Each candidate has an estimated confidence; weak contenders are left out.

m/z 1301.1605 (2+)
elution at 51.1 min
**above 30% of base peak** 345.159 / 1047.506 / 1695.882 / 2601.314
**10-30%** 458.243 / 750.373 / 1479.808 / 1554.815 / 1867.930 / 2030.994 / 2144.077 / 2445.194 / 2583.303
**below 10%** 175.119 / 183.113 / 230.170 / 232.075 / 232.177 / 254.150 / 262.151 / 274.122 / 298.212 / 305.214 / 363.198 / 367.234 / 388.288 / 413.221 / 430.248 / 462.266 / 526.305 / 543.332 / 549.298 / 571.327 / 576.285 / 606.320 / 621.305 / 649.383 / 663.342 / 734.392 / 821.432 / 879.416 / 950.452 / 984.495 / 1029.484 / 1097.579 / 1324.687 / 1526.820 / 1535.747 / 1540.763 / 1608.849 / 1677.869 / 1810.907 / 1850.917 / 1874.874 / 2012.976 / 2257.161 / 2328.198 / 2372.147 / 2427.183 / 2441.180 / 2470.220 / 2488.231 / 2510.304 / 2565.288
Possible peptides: {"LC[+57.0215]ALLYGDSEK[+304.2071]PAESGGSVTSR": "99%"}
Molecular formula: C104[13C]7H182N28[15N]2O39S
Precursor mass error: -0.5 ppm
Share of listed intensity explained: 84%
Source protein: Glutamate decarboxylase 2 (Gad2, Q05683)
Location: 44-65
Species: Rattus norvegicus
Measured neutral mass: 2600.306 Da
Order not fixed by the main ion series: none
Fragment annotation:
mz,ion
175.119,y1
262.151,y2
363.198,y3
462.266,y4
549.298,y5
606.320,y6
663.342,y7
750.373,y8
879.416,y9
950.452,y10
1047.506,y11
1479.808,y12
1608.849,y13
1695.882,y14
1810.907,y15
1867.930,y16
2030.994,y17
2144.077,y18
2257.161,y19
2328.198,y20
2488.231,y21
274.122,b2
345.159,b3
458.243,b4
571.327,b5
734.392,b6
1554.815,b11
2427.183,b21
1677.869,y14-H2O
1850.917,y16-NH3
2012.976,y17-H2O
2470.220,y21-H2O
430.248,a4
543.332,a5
1526.820,a11
2601.314,prec
232.075,internal C[+57.0215]A
298.212,internal ALL
649.383,internal SEK[+304.2071]
305.214,whole tag

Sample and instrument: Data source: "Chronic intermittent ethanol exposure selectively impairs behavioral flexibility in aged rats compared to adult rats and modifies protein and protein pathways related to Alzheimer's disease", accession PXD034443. Origin (species): Rattus norvegicus. Conditions of this sample: material: hippocampus; time: young adult (8 weeks old at start); tmt mix: ethanol gavage and water gavage rats; fraction: 22. Digestion of the proteins employed trypsin. Instrument used: Q Exactive HF.